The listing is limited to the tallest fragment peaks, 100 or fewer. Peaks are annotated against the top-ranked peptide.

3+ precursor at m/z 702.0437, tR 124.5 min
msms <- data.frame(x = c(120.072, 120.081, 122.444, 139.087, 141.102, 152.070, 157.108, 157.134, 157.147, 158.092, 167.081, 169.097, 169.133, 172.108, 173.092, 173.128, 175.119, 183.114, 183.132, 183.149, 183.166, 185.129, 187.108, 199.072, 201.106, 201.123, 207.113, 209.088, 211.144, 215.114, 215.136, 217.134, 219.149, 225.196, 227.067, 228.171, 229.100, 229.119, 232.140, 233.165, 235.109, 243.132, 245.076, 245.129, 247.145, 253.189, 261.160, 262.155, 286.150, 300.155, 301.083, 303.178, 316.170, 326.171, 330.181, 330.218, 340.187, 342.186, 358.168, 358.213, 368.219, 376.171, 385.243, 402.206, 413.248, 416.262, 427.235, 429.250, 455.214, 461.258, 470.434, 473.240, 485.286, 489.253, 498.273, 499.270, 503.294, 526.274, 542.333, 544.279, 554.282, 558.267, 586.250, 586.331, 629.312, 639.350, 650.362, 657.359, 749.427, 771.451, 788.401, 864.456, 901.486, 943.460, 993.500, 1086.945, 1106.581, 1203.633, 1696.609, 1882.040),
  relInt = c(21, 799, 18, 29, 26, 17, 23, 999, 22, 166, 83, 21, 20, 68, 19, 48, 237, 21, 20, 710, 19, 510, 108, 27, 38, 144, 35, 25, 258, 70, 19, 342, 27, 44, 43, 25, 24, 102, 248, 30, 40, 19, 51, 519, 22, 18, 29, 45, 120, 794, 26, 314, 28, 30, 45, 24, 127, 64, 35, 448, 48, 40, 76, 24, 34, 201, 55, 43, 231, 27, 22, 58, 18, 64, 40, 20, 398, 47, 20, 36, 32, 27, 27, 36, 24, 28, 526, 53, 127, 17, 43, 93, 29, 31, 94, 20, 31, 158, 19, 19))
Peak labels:
120.081 imm(F)
157.108 y_1-H2O
157.134 a_2
158.092 y_1-NH3
173.128 int SI-CO
175.119 y_1
183.114 int SI-H2O
183.149 int LP-CO
185.129 b_2
201.106 int MP-CO
201.123 int SI
207.113 int FS-CO
211.144 int LP
215.114 y_2-NH3
217.134 int PF-CO
219.149 int VF-CO
227.067 int ED-H2O
229.100 int MP
229.119 int ID
232.140 y_2
233.165 int FL-CO
235.109 int FS
243.132 int IE
245.076 int ED
245.129 int PF
247.145 int VF
261.160 int FL
286.150 y_3-NH3
300.155 b_3
303.178 y_3
326.171 int DLP
340.187 int PIE
342.186 int LMP
358.213 int LPF
416.262 y_4
455.214 int PIED
473.240 int DLPF
485.286 y_5-H2O
489.253 int PFLM
503.294 y_5
554.282 int PIEDV
639.350 b_6-H2O
650.362 y_6
657.359 b_6
749.427 y_7
864.456 y_8
901.486 b_8
993.500 y_9
1106.581 y_10
1203.633 y_11
Rank 1: AIDLPFLMPIEDVFSIAGR
P(correct): 98%
Modified residues: none
Precursor error: +0.9 ppm
Share of listed intensity explained: 85%
Backbone bonds with an ion: 14 of 18
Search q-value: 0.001
Observed mass: 2103.109 Da

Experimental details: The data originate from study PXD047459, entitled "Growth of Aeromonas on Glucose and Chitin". Species in the dataset: Aeromonas bestiarum and Aeromonas rivuli. Cell pellets were lysed with beads and sonication; proteins from cells or supernatant were TCA precipitated, reduced, alkylated and trypsin digested, then HLB desalted. NanoLC C18 with a 240 min gradient on a Q Exactive Plus, DDA top10 HCD, duplicate injections. Sample conditions: strain: DSM 13956; material: culture supernatant (secretome); medium: M9 minimal medium with amorphous chitin 0.5 g/L. The proteins underwent trypsin digestion. Fragmentation | HCD.